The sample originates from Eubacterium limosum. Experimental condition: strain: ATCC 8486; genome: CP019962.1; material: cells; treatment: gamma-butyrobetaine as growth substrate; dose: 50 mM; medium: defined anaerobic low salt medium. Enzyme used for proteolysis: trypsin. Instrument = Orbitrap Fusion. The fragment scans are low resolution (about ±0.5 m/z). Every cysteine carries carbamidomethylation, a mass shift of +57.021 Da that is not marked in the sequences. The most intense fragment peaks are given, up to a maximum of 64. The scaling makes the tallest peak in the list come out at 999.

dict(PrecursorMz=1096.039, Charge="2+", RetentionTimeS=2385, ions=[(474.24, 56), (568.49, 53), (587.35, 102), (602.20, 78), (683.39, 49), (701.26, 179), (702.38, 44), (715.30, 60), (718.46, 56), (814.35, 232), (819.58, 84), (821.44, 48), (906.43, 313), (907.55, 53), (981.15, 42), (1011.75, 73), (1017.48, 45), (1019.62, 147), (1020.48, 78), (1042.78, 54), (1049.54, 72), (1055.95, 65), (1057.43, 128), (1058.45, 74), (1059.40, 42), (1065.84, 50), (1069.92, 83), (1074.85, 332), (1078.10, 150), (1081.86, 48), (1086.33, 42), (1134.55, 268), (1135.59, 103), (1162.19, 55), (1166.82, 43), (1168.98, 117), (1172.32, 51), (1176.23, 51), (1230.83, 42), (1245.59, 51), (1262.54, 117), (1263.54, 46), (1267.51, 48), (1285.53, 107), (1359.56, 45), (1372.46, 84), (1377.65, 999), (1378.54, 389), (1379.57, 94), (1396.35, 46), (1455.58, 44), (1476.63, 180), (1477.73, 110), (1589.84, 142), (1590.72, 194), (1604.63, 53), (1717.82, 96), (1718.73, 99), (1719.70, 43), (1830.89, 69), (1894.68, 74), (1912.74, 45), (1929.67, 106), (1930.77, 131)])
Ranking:
* IDDEELVDQDLSTMLLVDK - 99%
Mods: none | Theoretical neutral mass: 2190.0613 Da | Intensity explained: 67% | Bond coverage: 11 of 18 | Observed mass: 2190.063 Da | Order not fixed by the main ion series: I1-E5, L16-K19
Assigned peaks:
m/z 1377.65: y12
m/z 1378.54: y12 13C
m/z 906.43: y8
m/z 1134.55: y10
m/z 814.35: b7
m/z 1476.63: y13
m/z 701.26: y6-NH3
m/z 1019.62: y9
m/z 1589.84: y14
m/z 1057.43: b9
m/z 1262.54: y11
m/z 1477.73: y13 13C
m/z 1285.53: b11
m/z 1135.59: y10 13C
m/z 587.35: y5
m/z 1718.73: b15 13C
m/z 1717.82: b15
m/z 1372.46: b12
m/z 819.58: y7
m/z 602.20: b5
m/z 1020.48: y9 13C
m/z 1058.45: b9 13C
m/z 715.30: b6
m/z 474.24: y4
m/z 718.46: y6
m/z 1604.63: b14
m/z 907.55: y8 13C
m/z 1172.32: b10
m/z 1245.59: y11-NH3
m/z 1267.51: b11-H2O
m/z 1263.54: y11 13C
m/z 1359.56: y12-H2O
m/z 702.38: y6-NH3 13C
m/z 1455.58: b13-H2O